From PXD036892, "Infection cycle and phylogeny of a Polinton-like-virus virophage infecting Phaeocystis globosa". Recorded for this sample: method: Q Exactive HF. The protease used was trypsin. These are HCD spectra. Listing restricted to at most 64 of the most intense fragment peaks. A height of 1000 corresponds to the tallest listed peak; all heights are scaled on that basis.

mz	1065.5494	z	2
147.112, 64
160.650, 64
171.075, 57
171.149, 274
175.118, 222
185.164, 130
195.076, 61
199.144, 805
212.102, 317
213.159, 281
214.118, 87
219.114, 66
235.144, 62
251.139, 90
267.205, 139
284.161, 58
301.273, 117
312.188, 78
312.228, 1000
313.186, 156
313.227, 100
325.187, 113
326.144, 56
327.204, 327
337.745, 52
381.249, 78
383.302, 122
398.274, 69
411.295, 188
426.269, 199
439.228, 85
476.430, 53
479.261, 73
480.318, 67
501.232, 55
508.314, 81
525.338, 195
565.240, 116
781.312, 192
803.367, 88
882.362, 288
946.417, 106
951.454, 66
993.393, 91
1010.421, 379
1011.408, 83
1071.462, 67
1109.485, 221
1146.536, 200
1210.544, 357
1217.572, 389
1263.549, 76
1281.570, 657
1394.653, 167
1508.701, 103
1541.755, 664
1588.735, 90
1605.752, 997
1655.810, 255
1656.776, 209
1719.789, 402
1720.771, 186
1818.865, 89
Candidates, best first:
  VVLVNPNIATVQTSEGM[Oxidation]ADR | almost certain, 99%
Molecular formula: C89H152N26O32S
Calculated mass: 2129.0787 Da
Error: +2.6 ppm
Share of listed intensity explained: 80%
Cleavages seen: 14 of 19
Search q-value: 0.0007
Protein: Carbamoyl phosphate synthase ATP-binding domain-containing protein (PANT1444_LOCUS1868, A0A7S0DZ91)
Ions assigned:
- a2+, 171.149
- y1+, 175.118
- VL-CO internal, 185.164
- b2+, 199.144
- NP internal, 212.102
- VL internal, 213.159
- VN internal, 214.118
- b3+, 312.228
- PNI internal, 325.187
- NPN internal, 326.144
- LVN internal, 327.204
- a4+, 383.302
- b4+, 411.295
- VLVN internal, 426.269
- NPNI internal, 439.228
- b5-NH3+, 508.314
- b5+, 525.338
- y5+, 565.240
- y7+, 781.312
- y8+, 882.362
- y9-CH4SO+, 946.417
- y9-NH3+, 993.393
- y9+, 1010.421
- y10+, 1109.485
- y11-CH4SO+, 1146.536
- y11+, 1210.544
- y12-CH4SO+, 1217.572
- y12-H2O+, 1263.549
- y12+, 1281.570
- y13+, 1394.653
- y14+, 1508.701
- y15-CH4SO+, 1541.755
- y15-NH3+, 1588.735
- y15+, 1605.752
- y16+, 1719.789
- y17+, 1818.865